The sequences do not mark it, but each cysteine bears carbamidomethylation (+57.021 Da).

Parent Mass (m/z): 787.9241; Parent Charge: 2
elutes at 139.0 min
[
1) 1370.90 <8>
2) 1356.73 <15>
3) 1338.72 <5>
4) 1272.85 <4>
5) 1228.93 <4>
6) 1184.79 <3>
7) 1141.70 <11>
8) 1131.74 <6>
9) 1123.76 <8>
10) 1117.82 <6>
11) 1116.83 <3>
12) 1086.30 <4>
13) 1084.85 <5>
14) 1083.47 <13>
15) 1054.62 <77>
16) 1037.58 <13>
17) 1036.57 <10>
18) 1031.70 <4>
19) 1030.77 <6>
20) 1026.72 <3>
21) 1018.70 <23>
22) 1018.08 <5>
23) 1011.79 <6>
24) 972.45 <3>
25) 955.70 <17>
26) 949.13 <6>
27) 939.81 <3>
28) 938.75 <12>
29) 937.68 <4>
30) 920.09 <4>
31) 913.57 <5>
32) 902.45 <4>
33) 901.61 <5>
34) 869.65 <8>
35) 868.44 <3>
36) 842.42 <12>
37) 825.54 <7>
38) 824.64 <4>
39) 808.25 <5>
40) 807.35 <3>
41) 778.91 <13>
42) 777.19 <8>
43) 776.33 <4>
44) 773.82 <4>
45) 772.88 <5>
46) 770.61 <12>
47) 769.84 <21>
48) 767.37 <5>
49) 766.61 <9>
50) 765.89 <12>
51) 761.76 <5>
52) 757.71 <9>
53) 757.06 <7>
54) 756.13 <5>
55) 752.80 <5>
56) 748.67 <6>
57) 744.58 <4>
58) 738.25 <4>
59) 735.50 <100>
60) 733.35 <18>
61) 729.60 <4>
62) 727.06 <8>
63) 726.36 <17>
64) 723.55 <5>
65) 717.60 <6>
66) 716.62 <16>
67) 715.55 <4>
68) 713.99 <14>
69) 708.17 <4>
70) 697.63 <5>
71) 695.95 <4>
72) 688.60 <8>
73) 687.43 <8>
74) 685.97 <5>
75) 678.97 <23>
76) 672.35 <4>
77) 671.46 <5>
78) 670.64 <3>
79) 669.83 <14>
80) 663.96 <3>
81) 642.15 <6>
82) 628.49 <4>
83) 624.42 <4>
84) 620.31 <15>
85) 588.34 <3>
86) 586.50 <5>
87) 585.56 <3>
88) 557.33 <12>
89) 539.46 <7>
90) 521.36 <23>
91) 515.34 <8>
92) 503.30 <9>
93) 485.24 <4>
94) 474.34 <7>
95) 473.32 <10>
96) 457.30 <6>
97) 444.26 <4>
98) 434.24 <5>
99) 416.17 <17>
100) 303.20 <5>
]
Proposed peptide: ADGSLINK[Carbamyl]LVSSQLS - 90%
Precursor error: +1.6 ppm; Explained intensity: 50%; Bonds covered: 9 of 14; Source protein: Uncharacterized protein YqeY (yqeY, P54464); Protein positions: 134-148
Identified fragments:
- a4, 303.20
- a5 or y4-H2O, 416.17
- y4, 434.24
- b5, 444.26
- y5-H2O, 503.30
- y5, 521.36
- b6-H2O, 539.46
- b6, 557.33
- y6, 620.31
- b7, 671.46
- b13^2, 678.97
- y7, 733.35
- b14^2, 735.50
- prec-H2O^2, 778.91
- b8-NH3, 825.54
- b8, 842.42
- b9-H2O, 937.68
- b9, 955.70
- y9, 1018.70
- b10-H2O, 1036.57
- b10-NH3, 1037.58
- b10, 1054.62
- b11-H2O, 1123.76
- y10, 1131.74
- b11, 1141.70
- b13-H2O, 1338.72
- b13, 1356.73

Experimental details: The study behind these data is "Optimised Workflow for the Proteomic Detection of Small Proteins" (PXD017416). The biological source of the sample is Bacillus subtilis subsp. subtilis str. 168. Recorded for this sample: strain: 168 trp+; material: cells; extract: Lys-C digest; method: LTQ Orbitrap Elite, CID. Peptide fragmentation: CID. MS2 resolution: low (0.5 m/z tolerance).